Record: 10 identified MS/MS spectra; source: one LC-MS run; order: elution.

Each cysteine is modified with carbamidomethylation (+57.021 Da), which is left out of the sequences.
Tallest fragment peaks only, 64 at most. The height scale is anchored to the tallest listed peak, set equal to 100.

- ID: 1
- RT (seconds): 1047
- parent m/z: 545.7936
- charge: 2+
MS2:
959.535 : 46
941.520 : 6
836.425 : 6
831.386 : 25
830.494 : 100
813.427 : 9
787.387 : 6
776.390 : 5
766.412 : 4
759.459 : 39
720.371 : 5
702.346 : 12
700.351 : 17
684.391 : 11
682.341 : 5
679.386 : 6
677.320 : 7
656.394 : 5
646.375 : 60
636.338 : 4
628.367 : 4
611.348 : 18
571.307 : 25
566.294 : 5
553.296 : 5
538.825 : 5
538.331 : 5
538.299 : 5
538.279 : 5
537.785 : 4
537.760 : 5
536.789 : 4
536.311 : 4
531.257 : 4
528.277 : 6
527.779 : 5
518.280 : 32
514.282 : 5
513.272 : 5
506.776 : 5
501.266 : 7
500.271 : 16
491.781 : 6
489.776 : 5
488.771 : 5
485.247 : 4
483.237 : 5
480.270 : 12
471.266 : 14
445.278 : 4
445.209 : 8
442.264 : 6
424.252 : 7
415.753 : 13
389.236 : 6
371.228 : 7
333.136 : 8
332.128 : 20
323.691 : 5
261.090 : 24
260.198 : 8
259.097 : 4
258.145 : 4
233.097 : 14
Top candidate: MEALKEELK
Estimated confidence: confident
Modified residues: none
Stretches of unproven order: L8-K9
Explained peaks:
233.097 → a(2)+
258.145 → int KE
260.198 → y(2)+
261.090 → b(2)+
323.691 → y(5)++
332.128 → b(3)+
371.228 → y(3)-H2O+
389.236 → y(3)+
415.753 → y(7)++
442.264 → int EALK
445.209 → b(4)+
471.266 → y(8)-H2O++
480.270 → y(8)++
500.271 → y(4)-H2O+
518.280 → y(4)+
536.789 → precursor-H2O++
628.367 → y(5)-H2O+
646.375 → y(5)+
702.346 → b(6)+
759.459 → y(6)+
830.494 → y(7)+
831.386 → b(7)+
941.520 → y(8)-H2O+
959.535 → y(8)+

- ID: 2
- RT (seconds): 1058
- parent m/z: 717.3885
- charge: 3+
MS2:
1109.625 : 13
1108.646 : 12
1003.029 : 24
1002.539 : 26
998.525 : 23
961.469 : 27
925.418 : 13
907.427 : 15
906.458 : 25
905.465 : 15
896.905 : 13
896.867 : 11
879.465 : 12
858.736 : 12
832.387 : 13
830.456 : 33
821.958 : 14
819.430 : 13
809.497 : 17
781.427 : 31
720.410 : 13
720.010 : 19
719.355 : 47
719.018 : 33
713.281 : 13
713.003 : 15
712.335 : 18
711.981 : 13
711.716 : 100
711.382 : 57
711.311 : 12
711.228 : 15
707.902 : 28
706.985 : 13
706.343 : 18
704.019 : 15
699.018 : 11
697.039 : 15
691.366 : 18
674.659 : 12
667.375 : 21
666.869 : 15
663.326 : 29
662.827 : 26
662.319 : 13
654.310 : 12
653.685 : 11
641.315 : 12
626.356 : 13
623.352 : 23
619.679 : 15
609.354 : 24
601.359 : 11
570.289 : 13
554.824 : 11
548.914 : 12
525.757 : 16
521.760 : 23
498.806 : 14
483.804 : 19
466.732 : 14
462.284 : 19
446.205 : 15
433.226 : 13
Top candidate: RKVEILSPANHSVEVNTEK
Estimated confidence: confident
Modified residues: none
Stretches of unproven order: R1-E4, A9-N10, E14-V15, N16-E18
Explained peaks:
462.284 → b(8)++
521.760 → y(9)++
554.824 → b(10)++
623.352 → b(11)++
654.310 → y(12)-NH3++
662.827 → y(12)++
663.326 → y(12)++ iso1
666.869 → b(12)++
667.375 → b(12)++ iso1
706.343 → y(13)++
707.902 → b(13)-NH3++
711.382 → precursor-H2O+++
711.716 → precursor-NH3+++
719.355 → y(6)+
809.497 → b(7)-NH3+
819.430 → y(15)++
821.958 → b(15)-NH3++
830.456 → b(15)++
905.465 → y(8)+
1002.539 → b(18)++
1108.646 → b(10)+

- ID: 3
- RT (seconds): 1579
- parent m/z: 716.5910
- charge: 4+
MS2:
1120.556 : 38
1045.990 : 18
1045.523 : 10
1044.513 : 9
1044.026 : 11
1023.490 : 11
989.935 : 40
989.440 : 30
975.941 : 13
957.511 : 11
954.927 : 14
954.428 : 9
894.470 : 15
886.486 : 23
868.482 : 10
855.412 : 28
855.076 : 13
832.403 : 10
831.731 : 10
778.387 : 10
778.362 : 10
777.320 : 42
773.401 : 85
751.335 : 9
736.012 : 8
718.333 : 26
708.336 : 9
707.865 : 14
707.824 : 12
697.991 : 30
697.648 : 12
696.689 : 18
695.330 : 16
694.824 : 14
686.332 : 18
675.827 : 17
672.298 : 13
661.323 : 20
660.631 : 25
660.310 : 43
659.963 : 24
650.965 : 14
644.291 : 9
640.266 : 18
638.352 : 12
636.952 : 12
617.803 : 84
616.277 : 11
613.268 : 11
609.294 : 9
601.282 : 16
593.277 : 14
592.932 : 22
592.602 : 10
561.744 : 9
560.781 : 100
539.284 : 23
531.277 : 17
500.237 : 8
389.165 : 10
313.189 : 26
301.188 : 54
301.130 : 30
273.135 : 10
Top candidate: YHAMHHPFTSPKPEDMALLETEPGK
Estimated confidence: fairly confident
Modified residues: none
Stretches of unproven order: A3-H5, P7-T9, S10-D15, T21-E22, P23-K25
Explained peaks:
273.135 → a(2)+
301.130 → b(2)+
301.188 → y(3)+
389.165 → b(6)++
531.277 → y(5)+
561.744 → b(9)++
592.602 → b(15)+++
640.266 → b(5)+
659.963 → b(17)+++
660.310 → y(6)+
675.827 → y(24)++++
697.648 → b(18)+++
773.401 → y(7)+
777.320 → b(6)+
778.362 → b(20)+++
855.076 → b(22)+++
855.412 → b(22)+++ iso1
868.482 → y(8)-H2O+
886.486 → y(8)+
957.511 → y(9)+
989.440 → b(17)++
989.935 → b(17)++ iso1
1044.026 → y(19)++
1045.990 → b(18)++
Probable second peptide in the scan: VVNPEQQVSASFK [z=2] - b(3)+ 313.189, b(5)+ 539.284, y(6)+ 638.352, b(8)+ 894.470, y(10)+ 1120.556

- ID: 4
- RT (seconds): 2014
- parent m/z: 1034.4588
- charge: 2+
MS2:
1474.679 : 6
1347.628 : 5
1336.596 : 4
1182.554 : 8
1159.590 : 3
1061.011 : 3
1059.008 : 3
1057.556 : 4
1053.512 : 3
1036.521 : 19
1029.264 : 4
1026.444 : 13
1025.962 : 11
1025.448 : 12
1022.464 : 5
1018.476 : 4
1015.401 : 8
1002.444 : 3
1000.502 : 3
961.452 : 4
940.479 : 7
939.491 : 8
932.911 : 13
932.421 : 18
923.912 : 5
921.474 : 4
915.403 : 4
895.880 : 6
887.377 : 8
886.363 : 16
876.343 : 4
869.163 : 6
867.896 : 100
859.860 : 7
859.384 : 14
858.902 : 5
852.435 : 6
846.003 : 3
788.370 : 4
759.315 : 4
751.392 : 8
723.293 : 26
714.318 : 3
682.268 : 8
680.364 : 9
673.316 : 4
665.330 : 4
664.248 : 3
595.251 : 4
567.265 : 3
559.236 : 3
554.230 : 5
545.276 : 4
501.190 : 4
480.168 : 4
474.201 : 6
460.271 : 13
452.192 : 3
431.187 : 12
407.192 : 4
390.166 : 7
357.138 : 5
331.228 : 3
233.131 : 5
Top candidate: GFEPYEYENSTAGYELAK
Estimated confidence: confident
Modified residues: none
Stretches of unproven order: G1-F2, G13-Y14, L16-K18
Explained peaks:
331.228 → y(3)+
390.166 → int EPY
431.187 → b(4)+
460.271 → y(4)+
673.316 → y(12)++
680.364 → y(6)+
682.268 → int PYEYE
723.293 → b(6)+
751.392 → y(7)+
852.435 → y(8)+
858.902 → y(15)-H2O++
859.384 → y(15)-NH3++
867.896 → y(15)++
886.363 → b(7)+
921.474 → y(9)-H2O+
923.912 → y(16)-NH3++
932.421 → y(16)++
939.491 → y(9)+
1015.401 → b(8)+
1025.448 → precursor-H2O++
1025.962 → precursor-NH3++
1053.512 → y(10)+
1182.554 → y(11)+
1474.679 → y(13)+

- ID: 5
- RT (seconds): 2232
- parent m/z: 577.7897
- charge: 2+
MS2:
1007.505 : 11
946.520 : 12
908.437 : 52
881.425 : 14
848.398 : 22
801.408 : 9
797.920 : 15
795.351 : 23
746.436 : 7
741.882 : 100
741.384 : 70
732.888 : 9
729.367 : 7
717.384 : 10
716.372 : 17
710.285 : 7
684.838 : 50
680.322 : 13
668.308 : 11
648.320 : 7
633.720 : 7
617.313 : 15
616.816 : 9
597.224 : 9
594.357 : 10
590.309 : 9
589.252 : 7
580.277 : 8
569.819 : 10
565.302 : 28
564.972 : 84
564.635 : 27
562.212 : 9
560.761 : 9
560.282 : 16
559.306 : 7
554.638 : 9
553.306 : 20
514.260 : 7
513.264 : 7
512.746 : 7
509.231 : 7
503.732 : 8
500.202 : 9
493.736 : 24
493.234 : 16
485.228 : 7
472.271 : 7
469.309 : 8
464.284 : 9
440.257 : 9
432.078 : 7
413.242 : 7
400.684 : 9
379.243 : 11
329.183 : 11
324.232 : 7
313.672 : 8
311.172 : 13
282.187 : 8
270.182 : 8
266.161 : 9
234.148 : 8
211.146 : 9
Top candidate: FVIDMDSLKS
Estimated confidence: fairly confident
Modified residues: none
Stretches of unproven order: M5-L8, K9-S10
Explained peaks:
234.148 → y(2)+
680.322 → y(6)+
795.351 → y(7)+
908.437 → y(8)+
1007.505 → y(9)+

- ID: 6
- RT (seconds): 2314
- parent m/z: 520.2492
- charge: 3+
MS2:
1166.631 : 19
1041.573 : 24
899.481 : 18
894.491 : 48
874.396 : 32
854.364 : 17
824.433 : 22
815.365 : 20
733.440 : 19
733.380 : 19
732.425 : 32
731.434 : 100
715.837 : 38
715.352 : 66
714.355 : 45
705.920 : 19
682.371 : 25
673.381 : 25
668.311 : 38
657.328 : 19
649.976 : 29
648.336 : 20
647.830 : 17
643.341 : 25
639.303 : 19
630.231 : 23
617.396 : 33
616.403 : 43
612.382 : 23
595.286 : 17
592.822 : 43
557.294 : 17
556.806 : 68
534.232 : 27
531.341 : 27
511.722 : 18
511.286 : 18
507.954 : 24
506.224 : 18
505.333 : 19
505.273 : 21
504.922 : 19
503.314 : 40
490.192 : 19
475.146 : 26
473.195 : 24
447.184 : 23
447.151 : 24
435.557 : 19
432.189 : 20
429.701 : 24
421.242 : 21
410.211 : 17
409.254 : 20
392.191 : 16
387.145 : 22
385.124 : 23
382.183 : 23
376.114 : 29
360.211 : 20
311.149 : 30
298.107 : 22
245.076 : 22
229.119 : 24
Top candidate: MDEAAFYDLIDKK
Estimated confidence: confident
Modified residues: none
Stretches of unproven order: D2-E3, I10-K13
Explained peaks:
376.114 → b(3)+
447.151 → b(4)+
503.314 → y(4)+
556.806 → y(9)++
616.403 → y(5)+
647.830 → y(11)-H2O++
648.336 → y(11)-NH3++
714.355 → y(12)++
731.434 → y(6)+
894.491 → y(7)+
1041.573 → y(8)+
1166.631 → y(10)-NH3+

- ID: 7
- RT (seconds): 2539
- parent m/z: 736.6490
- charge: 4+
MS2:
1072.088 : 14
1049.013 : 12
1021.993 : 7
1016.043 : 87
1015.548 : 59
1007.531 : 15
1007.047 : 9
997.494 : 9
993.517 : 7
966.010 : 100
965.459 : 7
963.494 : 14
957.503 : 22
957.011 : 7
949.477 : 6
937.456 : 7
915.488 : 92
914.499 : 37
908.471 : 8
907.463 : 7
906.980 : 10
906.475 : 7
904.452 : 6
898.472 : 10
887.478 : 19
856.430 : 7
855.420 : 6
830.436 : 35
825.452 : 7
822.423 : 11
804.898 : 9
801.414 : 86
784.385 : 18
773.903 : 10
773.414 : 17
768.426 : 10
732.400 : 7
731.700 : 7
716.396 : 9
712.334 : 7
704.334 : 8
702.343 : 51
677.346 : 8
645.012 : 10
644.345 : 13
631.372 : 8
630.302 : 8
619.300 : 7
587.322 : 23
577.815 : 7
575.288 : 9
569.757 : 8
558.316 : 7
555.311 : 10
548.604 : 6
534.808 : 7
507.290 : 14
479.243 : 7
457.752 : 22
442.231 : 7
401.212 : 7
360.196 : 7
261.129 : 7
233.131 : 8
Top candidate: M(+15.99)LVNIDVLVTGLNNTLDKNTQENLKK
Estimated confidence: fairly confident
Modified residues: oxidation on M1
Stretches of unproven order: M1-L2, N4-I5, G11-L12, T15-Q21, E22-K26
Explained peaks:
233.131 → a(2)+
261.129 → b(2)+
360.196 → b(3)+
442.231 → int VNID
587.322 → b(5)+
631.372 → y(5)+
644.345 → y(17)+++
702.343 → b(6)+
716.396 → y(12)++
732.400 → precursor-NH3++++
773.414 → y(13)++
784.385 → b(7)-NH3+
801.414 → b(7)+
830.436 → y(14)++
906.475 → y(16)-H2O++
906.980 → y(16)-NH3++
914.499 → b(8)+
915.488 → y(16)++
957.011 → y(17)-H2O++
957.503 → y(8)-NH3+
966.010 → y(17)++
1015.548 → y(18)++
1016.043 → y(18)++ iso1
1072.088 → y(19)++

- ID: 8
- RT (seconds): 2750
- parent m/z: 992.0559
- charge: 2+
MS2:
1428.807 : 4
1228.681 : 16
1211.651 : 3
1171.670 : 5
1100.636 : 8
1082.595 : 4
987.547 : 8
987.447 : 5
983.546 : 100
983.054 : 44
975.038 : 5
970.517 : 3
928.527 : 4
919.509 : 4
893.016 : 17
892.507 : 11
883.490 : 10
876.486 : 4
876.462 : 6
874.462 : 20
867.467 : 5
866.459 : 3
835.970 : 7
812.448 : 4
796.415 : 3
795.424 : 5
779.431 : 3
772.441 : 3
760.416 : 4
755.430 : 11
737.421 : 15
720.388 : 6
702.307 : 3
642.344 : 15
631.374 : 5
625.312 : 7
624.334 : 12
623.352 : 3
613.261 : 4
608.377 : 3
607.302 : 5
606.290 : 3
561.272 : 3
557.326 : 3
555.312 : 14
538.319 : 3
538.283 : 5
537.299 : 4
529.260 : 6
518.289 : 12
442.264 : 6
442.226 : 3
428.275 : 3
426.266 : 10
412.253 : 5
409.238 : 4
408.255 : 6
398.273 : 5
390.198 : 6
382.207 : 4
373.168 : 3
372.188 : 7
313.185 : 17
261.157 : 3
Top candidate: QALLESLGALINELKENK
Estimated confidence: confident
Modified residues: none
Stretches of unproven order: Q1-A2, N17-K18
Explained peaks:
261.157 → y(2)+
313.185 → b(3)+
372.188 → y(3)-H2O+
373.168 → y(3)-NH3+
390.198 → y(3)+
398.273 → a(4)+
408.255 → b(4)-H2O+
409.238 → b(4)-NH3+
412.253 → int ALIN
426.266 → b(4)+
518.289 → y(4)+
537.299 → b(5)-H2O+
538.283 → b(5)-NH3+
555.312 → b(5)+
624.334 → b(6)-H2O+
625.312 → b(6)-NH3+
631.374 → y(5)+
642.344 → b(6)+
737.421 → b(7)-H2O+
755.430 → b(7)+
760.416 → y(6)+
779.431 → y(14)++
795.424 → b(8)-NH3+
812.448 → b(8)+
835.970 → y(15)++
866.459 → b(9)-NH3+
874.462 → y(7)+
883.490 → b(9)+
892.507 → y(16)++
893.016 → y(16)++ iso1
919.509 → y(17)-NH3++
970.517 → y(8)-NH3+
983.054 → precursor-H2O++
983.546 → precursor-NH3++
987.547 → y(8)+
1100.636 → y(9)+
1171.670 → y(10)+
1211.651 → y(11)-NH3+
1228.681 → y(11)+
1428.807 → y(13)+

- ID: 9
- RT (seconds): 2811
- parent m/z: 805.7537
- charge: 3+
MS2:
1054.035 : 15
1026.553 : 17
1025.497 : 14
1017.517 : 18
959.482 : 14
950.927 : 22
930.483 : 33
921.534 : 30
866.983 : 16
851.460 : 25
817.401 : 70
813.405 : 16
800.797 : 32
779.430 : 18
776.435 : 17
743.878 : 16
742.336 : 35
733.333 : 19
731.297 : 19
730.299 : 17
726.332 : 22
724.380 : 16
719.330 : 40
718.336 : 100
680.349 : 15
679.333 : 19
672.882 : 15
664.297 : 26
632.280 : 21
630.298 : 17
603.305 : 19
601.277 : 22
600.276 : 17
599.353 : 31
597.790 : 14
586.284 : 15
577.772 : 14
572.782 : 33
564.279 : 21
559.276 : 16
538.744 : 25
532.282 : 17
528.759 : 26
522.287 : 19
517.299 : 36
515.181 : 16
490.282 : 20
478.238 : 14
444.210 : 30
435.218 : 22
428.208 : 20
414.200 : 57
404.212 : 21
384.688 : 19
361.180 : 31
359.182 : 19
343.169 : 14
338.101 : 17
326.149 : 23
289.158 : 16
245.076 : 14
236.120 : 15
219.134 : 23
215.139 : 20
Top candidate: NIDALSQASLMDLILVDEIGER
Estimated confidence: fairly confident
Modified residues: none
Stretches of unproven order: N1-A4, L5-A8, S9-L13, E18-I19, G20-R22
Explained peaks:
343.169 → y(3)-H2O+
361.180 → y(3)+
414.200 → b(4)+
522.287 → y(9)++
586.284 → y(5)-NH3+
603.305 → y(5)+
718.336 → y(6)+
813.405 → b(8)+
817.401 → y(7)+
930.483 → y(8)+

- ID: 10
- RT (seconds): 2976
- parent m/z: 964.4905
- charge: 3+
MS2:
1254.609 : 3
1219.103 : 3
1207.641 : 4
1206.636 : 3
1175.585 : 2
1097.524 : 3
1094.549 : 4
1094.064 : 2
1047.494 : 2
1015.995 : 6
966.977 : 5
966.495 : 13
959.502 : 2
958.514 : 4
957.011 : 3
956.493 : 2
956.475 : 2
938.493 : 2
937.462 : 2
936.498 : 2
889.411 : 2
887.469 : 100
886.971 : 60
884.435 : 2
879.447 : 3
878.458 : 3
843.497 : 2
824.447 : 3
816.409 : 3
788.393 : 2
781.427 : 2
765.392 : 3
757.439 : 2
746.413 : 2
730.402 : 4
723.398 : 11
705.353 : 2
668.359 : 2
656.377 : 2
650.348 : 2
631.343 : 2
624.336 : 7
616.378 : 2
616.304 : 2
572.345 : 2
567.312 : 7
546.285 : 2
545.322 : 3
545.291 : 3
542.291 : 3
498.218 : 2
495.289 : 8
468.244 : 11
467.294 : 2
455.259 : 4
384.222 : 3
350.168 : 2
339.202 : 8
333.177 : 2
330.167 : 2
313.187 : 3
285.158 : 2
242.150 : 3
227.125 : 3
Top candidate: AAVAAASYSNYQAIVVLDKNAYFQGEK
Estimated confidence: fairly confident
Modified residues: none
Stretches of unproven order: A1-V3, S9-Q24, G25-K27
Explained peaks:
242.150 → b(3)+
313.187 → b(4)+
333.177 → y(3)+
384.222 → b(5)+
455.259 → b(6)+
542.291 → b(7)+
705.353 → b(8)+
889.411 → b(10)-NH3+
959.502 → b(19)-H2O++
1094.064 → y(19)++
1175.585 → y(20)++
1219.103 → y(21)++
1254.609 → y(22)++
Probable second peptide in the scan: GVPQIEVTFDIDANGIIK [z=2] - b(5)+ 495.289, b(6)+ 624.336, b(7)+ 723.398, y(7)+ 730.402, b(8)+ 824.447, y(9)+ 958.514, y(11)+ 1206.636

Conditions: The sample comes from Flavobacterium sp. F52. Sample conditions: strain: DSM2064 (UW101); material: whole cells; medium: minimal A medium with glucose. The peptides result from digestion with trypsin. Which instrument? Orbitrap Fusion.